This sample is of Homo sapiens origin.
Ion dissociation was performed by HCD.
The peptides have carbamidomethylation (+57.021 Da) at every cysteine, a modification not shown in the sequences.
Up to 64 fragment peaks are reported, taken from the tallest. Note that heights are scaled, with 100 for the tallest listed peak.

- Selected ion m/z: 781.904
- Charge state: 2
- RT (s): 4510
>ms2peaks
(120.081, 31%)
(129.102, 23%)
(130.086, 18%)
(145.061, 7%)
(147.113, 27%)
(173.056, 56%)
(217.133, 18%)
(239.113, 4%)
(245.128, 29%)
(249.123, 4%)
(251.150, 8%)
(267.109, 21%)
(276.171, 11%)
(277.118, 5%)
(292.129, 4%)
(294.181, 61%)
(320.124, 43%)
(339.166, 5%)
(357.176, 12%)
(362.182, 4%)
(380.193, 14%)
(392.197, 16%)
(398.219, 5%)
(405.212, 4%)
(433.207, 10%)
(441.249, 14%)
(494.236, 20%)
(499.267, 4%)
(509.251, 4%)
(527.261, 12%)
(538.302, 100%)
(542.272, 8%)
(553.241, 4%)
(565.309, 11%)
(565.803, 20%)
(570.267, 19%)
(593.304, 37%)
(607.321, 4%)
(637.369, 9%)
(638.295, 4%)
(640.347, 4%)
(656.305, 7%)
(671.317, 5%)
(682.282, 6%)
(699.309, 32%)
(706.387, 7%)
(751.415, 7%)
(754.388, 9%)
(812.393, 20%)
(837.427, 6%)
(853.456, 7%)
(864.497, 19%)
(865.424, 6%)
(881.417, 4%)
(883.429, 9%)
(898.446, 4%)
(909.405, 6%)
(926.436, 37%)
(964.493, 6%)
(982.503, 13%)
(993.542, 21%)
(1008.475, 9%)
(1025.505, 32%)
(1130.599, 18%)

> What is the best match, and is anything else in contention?
1. [+43.0058]-EFLHELNVPFFK 0.99

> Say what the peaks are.
147.113 = y1 | 294.181 = y2 | 441.249 = y3 | 538.302 = y4 | 637.369 = y5 | 751.415 = y6 | 864.497 = y7 | 993.542 = y8 | 1130.599 = y9 | 565.803 = y9++ | 173.056 = b1 | 320.124 = b2 | 433.207 = b3 | 570.267 = b4 | 699.309 = b5 | 812.393 = b6 | 926.436 = b7 | 1025.505 = b8 | 129.102 = y1-H2O | 130.086 = y1-NH3 | 276.171 = y2-H2O | 909.405 = b7-NH3 | 1008.475 = b8-NH3 | 145.061 = a1 | 292.129 = a2 | 405.212 = a3 | 542.272 = a4 | 671.317 = a5 | 898.446 = a7 | 217.133 = PF-CO internal | 239.113 = HE-CO internal | 245.128 = PF internal | 251.150 = LH internal | 267.109 = HE internal | 339.166 = ELN-H2O internal | 357.176 = ELN internal | 362.182 = LHE-H2O internal | 380.193 = LHE internal | 392.197 = PFF internal | 398.219 = FLH internal | 494.236 = HELN internal | 527.261 = FLHE internal | 120.081 = imm F

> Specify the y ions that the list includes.
y1, y2, y3, y4, y5, y6, y7, y8 and y9.

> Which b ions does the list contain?
b1, b2, b3, b4, b5, b6, b7 and b8.

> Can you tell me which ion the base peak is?
The signal at m/z 538.302 corresponds to y4, namely the last 4 residues (PFFK), charge 1+.